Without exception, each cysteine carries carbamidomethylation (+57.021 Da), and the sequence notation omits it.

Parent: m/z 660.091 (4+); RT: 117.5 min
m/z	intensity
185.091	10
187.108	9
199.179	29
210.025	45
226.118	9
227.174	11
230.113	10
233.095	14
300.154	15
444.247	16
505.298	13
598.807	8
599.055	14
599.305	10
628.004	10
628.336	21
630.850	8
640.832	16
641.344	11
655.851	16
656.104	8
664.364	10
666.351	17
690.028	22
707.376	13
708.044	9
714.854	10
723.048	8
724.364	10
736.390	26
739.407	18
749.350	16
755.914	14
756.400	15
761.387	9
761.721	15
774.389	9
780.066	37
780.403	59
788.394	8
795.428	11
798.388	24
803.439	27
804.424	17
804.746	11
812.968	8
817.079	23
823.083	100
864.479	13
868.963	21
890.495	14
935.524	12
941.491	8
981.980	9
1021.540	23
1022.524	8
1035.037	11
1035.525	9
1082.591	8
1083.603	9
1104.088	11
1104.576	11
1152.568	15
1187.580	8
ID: GIEMSEVRLNLDKMMEQKSTAVK
Assignment confidence: 99%
Competing matches: nothing close
PTMs: none; Molecular formula: C110H193N31O37S3; Cleavages seen: 11 of 22; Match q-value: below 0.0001; Neutral mass: 2636.335 Da; Stretches of unproven order: G1-I2, V7-D12, E16-K18, S19-T20, A21-K23
Matched peaks: 823.083 y21³⁺, 780.403 y20³⁺ isotope, 780.066 y20³⁺, 736.390 y19³⁺, 1021.540 y9, 640.832 y11²⁺, 300.154 b3, 1152.568 y10, 890.495 y8, 505.298 y5, 707.376 y18³⁺, 1104.088 y19²⁺, 664.364 y17³⁺, 774.389 b20³⁺, 1187.580 b21-H2O²⁺

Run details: The study covers Homo sapiens and Mus musculus. Proteolysis: trypsin. Instrument: Q Exactive.